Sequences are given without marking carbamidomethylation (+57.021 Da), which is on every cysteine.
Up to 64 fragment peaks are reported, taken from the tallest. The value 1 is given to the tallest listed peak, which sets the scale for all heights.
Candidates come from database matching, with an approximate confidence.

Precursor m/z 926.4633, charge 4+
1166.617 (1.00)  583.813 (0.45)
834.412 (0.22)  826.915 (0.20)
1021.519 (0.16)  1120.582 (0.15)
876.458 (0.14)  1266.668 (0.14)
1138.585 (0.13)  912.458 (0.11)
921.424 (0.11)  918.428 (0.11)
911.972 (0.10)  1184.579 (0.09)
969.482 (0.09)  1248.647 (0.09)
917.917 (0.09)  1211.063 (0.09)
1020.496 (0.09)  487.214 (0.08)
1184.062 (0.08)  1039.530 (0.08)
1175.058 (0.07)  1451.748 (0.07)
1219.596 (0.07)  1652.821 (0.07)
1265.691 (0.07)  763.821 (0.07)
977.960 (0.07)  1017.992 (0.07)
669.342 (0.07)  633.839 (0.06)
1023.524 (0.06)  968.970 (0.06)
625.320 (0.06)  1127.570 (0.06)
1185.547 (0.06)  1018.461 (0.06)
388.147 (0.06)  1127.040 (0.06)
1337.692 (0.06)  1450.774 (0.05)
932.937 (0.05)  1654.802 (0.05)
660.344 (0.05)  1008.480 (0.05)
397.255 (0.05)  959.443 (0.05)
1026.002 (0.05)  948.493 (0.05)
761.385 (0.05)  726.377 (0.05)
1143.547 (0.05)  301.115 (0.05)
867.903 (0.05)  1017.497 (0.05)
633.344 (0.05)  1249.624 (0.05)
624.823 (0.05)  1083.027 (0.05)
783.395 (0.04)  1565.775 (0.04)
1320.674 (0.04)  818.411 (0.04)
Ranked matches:
1. ELLNM[+15.9949]LHTAVQANSNNNAVSN[+0.9840]GQVPSSQELQHLK, fairly confident
Mods: oxidation on M5 and deamidation on N21 | Formula: C154H252N48O56S | Explained intensity: 70% | Backbone bonds with an ion: 16 of 33 | Organism: Saccharomyces cerevisiae | Residues whose order the peaks leave open: E1-T8, G22-Q23, P25-Q31, H32-K34
Annotated peaks: 397.255 = y3, 1166.617 = y10, 583.813 = y10^2, 1265.691 = y11, 633.344 = y11^2, 1450.774 = y13, 1565.775 = y14, 783.395 = y14^2, 876.458 = y16^2, 911.972 = y17^2, 1083.027 = y20^2, 912.458 = y26^3, 1039.530 = b9, 1138.585 = b10, 1266.668 = b11, 633.839 = b11^2, 1337.692 = b12, 669.342 = b12^2, 1451.748 = b13, 726.377 = b13^2, 1652.821 = b15, 826.915 = b15^2, 1026.002 = b19^2, 1127.040 = b21^2, 818.411 = y15-NH3^2, 1175.058 = y22-NH3^2, 1021.519 = b9-H2O, 1120.582 = b10-H2O, 1248.647 = b11-H2O, 1249.624 = b11-NH3, 624.823 = b11-H2O^2, 625.320 = b11-NH3^2, 1320.674 = b12-NH3, 660.344 = b12-H2O^2, 761.385 = b14-NH3^2, 1017.497 = b19-NH3^2, 1211.063 = b23-NH3^2, 301.115 = int N[+0.9840]GQ, 388.147 = int SN[+0.9840]GQ, 1017.992 = b19-NH3^2 iso1

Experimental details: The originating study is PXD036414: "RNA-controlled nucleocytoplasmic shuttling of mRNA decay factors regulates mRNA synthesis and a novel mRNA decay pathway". This one is from Saccharomyces cerevisiae. The sample: treatment: anti-FLAG pull-down (bait Xrn1-FLAG); extract: SDS-PAGE in-gel tryptic digest. Digestion protease: trypsin. Data were collected with HCD fragmentation on Q Exactive.